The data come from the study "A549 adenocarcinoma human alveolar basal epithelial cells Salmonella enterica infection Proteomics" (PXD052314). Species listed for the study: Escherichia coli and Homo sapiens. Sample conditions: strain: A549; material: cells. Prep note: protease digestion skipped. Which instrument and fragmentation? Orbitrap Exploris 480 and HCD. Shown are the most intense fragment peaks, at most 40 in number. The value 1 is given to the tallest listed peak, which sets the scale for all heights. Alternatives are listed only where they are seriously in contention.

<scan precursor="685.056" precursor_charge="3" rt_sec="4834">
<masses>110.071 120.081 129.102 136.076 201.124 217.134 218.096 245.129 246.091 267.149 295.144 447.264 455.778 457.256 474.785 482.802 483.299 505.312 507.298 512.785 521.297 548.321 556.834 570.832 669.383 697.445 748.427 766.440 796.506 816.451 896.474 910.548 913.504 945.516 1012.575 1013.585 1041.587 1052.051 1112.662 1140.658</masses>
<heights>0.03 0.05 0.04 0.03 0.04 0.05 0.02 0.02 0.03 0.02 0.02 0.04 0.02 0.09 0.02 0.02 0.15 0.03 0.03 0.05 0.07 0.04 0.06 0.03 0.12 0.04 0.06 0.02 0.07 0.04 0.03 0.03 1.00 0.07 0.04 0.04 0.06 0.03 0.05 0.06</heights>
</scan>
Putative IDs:
1) DLRKLAVNMVPFPRLHF | 0.90
Mods: none
Monoisotopic mass: 2052.1455 Da
Matched intensity: 77%
Cleavages seen: 6 of 16
Peak identities: 110.071 = immonium H, 120.081 = immonium F, 201.124 = a2, 217.134 = PF-CO internal, 218.096 = NM-CO internal, 245.129 = PF internal, 246.091 = NM internal, 447.264 = b8-NH3^2+, 455.778 = b8^2+, 457.256 = y7^2+, 512.785 = b9-NH3^2+, 521.297 = b9^2+, 570.832 = b10^2+, 669.383 = y5, 748.427 = PFPRLH internal, 796.506 = b7, 816.451 = y6, 896.474 = y7-NH3, 910.548 = b8, 913.504 = y7, 1012.575 = y8, 1013.585 = y8 iso1, 1041.587 = b9, 1112.662 = a10, 1140.658 = b10